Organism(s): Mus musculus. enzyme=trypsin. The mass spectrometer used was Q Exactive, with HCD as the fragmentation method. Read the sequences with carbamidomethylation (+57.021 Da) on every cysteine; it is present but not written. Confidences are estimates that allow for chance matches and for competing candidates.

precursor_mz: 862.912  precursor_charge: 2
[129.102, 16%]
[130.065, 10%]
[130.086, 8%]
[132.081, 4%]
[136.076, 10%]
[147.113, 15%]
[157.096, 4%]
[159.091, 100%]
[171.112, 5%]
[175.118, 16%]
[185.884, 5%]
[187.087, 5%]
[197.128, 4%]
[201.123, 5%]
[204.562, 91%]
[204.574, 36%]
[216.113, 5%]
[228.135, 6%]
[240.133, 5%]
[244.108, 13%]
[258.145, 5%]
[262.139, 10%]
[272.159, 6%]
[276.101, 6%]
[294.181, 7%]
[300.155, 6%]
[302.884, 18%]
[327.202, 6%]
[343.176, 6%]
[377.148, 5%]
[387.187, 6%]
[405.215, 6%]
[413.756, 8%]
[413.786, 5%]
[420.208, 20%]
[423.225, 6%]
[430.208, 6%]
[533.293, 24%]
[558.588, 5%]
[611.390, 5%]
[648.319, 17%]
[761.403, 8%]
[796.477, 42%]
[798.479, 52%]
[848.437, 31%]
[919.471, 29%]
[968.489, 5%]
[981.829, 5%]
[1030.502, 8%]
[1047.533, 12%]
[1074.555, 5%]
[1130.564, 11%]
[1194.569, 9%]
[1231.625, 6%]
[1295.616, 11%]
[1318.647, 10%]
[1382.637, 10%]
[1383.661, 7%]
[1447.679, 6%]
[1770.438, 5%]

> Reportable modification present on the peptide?
Yes. Present: oxidation on M6.

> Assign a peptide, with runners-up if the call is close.
VGWSTM[+15.9949]QASLDLGTDK
Match probability: 99%

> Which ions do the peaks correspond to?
[(129.102, "a2"), (130.086, "y1-NH3"), (147.113, "y1"), (157.096, "b2"), (159.091, "Imm-W"), (171.112, "internal LG"), (201.123, "internal SL"), (216.113, "internal GW-CO"), (244.108, "internal GW"), (262.139, "y2"), (272.159, "internal ASL"), (276.101, "internal M[+15.9949]Q"), (343.176, "b3"), (377.148, "internal TM[+15.9949]Q"), (387.187, "internal ASLD"), (420.208, "y4"), (430.208, "b4"), (533.293, "y5"), (648.319, "y6"), (761.403, "y7"), (848.437, "y8"), (919.471, "y9"), (1030.502, "y10-NH3"), (1047.533, "y10"), (1130.564, "y11-CH4SO"), (1194.569, "y11"), (1295.616, "y12"), (1318.647, "y13-CH4SO"), (1382.637, "y13")]

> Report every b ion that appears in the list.
b2, b3 and b4.

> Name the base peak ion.
What appears at m/z 159.091 is Imm-W, namely the immonium ion of tryptophan.